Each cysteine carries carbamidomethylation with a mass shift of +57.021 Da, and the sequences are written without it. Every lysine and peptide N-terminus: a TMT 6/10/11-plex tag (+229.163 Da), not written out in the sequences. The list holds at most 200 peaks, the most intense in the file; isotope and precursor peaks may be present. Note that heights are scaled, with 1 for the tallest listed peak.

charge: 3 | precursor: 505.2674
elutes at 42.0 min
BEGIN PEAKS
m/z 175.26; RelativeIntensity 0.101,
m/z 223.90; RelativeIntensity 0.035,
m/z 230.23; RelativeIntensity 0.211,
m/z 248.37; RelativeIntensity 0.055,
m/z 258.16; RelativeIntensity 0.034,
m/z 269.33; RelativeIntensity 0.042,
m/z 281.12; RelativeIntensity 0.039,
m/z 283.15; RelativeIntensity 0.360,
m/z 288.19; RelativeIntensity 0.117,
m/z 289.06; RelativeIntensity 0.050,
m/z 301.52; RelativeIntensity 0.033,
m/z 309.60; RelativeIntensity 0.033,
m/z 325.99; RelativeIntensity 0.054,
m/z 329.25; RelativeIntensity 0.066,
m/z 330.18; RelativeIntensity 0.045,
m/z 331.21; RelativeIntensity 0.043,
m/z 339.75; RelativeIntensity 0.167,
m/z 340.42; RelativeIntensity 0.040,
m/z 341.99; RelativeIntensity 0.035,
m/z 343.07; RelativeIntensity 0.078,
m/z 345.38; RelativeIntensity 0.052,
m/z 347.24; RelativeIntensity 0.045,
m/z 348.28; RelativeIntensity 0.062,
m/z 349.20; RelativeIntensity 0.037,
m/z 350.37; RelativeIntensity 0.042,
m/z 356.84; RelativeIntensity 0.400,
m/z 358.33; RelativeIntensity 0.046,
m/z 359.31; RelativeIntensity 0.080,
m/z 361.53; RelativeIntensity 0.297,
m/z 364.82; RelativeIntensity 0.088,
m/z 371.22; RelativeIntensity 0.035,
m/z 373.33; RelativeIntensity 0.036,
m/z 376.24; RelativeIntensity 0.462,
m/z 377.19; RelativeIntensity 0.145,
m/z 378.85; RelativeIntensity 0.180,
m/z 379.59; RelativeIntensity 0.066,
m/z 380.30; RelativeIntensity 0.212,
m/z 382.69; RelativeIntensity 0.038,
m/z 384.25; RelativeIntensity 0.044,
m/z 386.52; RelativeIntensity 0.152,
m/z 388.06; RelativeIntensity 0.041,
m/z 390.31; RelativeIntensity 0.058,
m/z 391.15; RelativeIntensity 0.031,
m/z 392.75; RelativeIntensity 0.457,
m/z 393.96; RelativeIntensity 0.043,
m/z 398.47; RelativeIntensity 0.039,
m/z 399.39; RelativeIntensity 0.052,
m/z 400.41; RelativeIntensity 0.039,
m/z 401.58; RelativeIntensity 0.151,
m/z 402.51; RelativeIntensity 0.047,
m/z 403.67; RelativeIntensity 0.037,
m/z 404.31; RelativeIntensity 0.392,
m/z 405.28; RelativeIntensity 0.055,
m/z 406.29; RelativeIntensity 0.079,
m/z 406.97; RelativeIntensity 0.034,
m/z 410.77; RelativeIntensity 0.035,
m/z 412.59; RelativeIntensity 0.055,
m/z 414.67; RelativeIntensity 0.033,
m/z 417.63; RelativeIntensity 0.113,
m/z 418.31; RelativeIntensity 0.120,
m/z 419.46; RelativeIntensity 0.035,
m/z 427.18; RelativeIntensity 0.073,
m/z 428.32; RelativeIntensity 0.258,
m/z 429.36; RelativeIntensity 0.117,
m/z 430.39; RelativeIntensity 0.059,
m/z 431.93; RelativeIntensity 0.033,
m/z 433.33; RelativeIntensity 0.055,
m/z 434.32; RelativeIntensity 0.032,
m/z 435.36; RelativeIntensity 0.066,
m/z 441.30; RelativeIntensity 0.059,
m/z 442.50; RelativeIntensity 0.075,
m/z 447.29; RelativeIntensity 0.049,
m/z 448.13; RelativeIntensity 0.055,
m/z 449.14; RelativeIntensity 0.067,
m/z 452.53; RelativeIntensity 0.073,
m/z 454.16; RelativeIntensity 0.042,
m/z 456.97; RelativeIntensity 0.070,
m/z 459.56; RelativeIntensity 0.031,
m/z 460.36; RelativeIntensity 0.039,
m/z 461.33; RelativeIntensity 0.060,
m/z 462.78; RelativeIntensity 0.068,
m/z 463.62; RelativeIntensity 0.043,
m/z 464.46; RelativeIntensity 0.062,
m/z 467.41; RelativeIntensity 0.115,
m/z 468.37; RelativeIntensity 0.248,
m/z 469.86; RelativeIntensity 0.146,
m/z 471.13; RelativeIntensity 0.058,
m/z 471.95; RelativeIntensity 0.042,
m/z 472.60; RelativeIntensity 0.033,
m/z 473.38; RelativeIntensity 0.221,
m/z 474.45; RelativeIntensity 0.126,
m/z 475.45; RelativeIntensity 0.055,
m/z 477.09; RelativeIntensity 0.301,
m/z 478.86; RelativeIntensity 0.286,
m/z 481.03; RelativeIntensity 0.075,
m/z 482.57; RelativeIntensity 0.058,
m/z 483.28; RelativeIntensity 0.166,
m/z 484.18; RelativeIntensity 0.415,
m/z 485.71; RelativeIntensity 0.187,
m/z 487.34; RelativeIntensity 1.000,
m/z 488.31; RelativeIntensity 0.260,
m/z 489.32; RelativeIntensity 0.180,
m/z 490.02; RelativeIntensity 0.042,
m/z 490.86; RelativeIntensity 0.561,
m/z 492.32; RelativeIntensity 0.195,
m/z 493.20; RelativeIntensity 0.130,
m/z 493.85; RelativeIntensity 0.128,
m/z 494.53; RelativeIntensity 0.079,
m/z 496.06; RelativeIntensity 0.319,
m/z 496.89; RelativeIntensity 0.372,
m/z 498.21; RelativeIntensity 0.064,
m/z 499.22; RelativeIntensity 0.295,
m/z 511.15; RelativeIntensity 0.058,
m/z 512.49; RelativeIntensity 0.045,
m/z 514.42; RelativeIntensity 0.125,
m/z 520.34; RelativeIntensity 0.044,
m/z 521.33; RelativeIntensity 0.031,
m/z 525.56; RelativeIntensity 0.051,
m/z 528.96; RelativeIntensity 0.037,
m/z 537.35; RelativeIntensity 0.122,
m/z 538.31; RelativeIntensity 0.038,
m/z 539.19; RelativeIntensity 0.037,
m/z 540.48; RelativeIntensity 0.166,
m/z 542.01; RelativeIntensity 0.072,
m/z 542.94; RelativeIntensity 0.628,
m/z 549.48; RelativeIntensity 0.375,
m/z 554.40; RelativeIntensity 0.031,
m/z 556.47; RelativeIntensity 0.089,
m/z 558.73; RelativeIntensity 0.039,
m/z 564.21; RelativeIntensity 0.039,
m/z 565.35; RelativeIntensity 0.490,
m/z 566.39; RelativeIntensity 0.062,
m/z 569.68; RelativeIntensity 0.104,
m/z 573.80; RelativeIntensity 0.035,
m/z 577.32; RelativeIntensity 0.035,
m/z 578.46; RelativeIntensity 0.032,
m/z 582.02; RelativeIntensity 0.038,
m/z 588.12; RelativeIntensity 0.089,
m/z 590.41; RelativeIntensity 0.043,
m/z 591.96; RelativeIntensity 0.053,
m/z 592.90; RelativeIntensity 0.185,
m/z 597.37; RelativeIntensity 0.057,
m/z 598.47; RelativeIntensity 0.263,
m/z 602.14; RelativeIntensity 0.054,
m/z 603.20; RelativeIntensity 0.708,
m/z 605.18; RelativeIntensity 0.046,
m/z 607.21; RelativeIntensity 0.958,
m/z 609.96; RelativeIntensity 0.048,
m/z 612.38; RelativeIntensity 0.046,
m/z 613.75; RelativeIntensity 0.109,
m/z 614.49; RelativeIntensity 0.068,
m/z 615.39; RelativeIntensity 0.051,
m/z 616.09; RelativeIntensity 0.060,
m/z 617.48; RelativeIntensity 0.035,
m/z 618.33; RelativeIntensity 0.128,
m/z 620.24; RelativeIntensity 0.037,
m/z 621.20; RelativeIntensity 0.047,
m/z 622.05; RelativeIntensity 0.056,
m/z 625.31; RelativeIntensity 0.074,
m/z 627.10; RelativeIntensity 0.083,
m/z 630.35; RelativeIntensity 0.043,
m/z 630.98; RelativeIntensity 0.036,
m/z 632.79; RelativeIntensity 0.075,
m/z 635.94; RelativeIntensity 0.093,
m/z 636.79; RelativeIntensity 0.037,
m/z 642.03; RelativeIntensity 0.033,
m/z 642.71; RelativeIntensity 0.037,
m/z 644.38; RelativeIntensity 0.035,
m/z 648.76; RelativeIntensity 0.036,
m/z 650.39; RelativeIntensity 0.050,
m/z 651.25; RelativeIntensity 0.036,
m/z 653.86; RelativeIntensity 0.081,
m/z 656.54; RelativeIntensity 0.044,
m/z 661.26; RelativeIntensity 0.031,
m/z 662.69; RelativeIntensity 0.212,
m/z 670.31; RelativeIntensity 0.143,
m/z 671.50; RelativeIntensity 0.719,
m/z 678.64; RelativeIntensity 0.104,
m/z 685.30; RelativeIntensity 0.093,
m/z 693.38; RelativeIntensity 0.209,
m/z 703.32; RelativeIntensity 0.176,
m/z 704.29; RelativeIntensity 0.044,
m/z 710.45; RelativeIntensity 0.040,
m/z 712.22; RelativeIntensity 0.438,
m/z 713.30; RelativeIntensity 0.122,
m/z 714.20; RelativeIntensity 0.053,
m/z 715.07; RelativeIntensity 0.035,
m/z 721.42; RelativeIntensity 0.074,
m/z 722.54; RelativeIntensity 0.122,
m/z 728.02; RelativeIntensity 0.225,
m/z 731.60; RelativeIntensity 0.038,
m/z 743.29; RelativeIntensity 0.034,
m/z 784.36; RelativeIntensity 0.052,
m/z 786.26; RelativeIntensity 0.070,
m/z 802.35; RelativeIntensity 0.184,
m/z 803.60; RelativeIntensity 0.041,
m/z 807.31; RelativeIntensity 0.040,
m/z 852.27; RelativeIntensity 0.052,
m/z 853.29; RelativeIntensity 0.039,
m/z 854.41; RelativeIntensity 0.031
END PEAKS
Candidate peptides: {"VTGDTVYNM[Oxidation]LR": "high, 99%"}
Modifications: oxidation on M9
Matched intensity: 21%
Backbone bonds with an ion: 9 of 10
Species: Homo sapiens
Measured neutral mass: 1512.780 Da
Stretches of unproven order: D4-T5
Ion assignments: 487.34 (b3+) | 542.94 (y9++) | 392.75 (b6-H2O++) | 712.22 (y5+) | 356.84 (y5++) | 549.48 (y4+) | 488.31 (b3+ M+1) | 802.35 (b6+) | 703.32 (b5+) | 540.48 (b8++) | 483.28 (b7++) | 670.31 (b10++) | 514.42 (y8++) | 713.30 (y5+ M+1) | 288.19 (y2+) | 613.75 (b9++) | 175.26 (y1+) | 329.25 (b1+) | 704.29 (b5+ M+1)

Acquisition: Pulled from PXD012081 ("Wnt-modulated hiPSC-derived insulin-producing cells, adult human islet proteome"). Source species: Homo sapiens. The sample: run type: fraction series; material: hiPSC-derived pancreatic endocrine cells and adult pancreatic islets (mixed in TMT pool); extract: basic pH reversed-phase peptide fraction. Digest: trypsin. Fragmentation by CID; spectra measured on Orbitrap Fusion. Fragments were measured at unit resolution, so match them within 0.5 m/z.